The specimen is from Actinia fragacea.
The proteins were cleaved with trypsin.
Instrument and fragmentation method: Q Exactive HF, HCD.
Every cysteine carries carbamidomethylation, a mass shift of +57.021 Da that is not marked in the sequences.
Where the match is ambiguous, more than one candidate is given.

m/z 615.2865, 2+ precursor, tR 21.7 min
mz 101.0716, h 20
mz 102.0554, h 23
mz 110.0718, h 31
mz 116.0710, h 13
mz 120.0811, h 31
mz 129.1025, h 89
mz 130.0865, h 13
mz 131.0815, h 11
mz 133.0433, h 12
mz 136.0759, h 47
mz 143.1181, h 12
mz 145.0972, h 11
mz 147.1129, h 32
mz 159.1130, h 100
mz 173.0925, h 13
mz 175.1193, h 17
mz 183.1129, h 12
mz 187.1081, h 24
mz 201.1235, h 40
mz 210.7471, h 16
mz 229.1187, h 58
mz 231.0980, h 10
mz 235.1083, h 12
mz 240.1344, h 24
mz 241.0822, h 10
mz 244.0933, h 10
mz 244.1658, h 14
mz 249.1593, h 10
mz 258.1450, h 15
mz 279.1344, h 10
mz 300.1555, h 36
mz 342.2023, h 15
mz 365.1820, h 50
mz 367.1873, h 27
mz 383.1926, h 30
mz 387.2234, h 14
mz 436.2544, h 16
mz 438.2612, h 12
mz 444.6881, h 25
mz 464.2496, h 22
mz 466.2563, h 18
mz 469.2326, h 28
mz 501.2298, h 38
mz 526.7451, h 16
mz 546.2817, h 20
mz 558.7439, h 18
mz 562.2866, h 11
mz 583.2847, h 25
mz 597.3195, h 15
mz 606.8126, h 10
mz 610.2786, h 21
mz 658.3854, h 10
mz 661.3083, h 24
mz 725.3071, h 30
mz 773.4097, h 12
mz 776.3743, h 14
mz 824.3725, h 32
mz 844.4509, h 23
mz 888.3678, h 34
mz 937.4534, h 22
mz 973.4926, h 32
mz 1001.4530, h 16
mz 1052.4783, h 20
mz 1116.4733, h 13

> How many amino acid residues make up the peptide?
It has 9 residues.

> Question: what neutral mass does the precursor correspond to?
The neutral mass is 1228.558 Da, from (m/z − 1.00728) × 2.

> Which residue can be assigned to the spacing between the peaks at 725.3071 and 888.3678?
The interval measures 163.0607 and matches tyrosine (Y), residue mass 163.0633.

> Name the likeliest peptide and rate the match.
IDLYDCM(ox)RK
Assignment confidence: very strong

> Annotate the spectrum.
129.1025	y(1)-H2O
130.0865	y(1)-NH3
133.0433	immonium C(cam)
136.0759	immonium Y
147.1129	y(1)
201.1235	a(2)
229.1187	b(2)
342.2023	b(3)
444.6881	y(6)++
469.2326	y(7)-CH4SO++
501.2298	y(7)++
526.7451	y(8)-CH4SO++
546.2817	y(4)-CH4SO
558.7439	y(8)++
583.2847	p-CH4SO++
610.2786	y(4)
661.3083	y(5)-CH4SO
725.3071	y(5)
824.3725	y(6)-CH4SO
888.3678	y(6)
937.4534	y(7)-CH4SO
1001.4530	y(7)
1052.4783	y(8)-CH4SO
1116.4733	y(8)

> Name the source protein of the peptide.
Uncharacterized protein LOC116303925 (LOC116303925, A0A6P8IT01, Actinia tenebrosa), residues 45 to 53.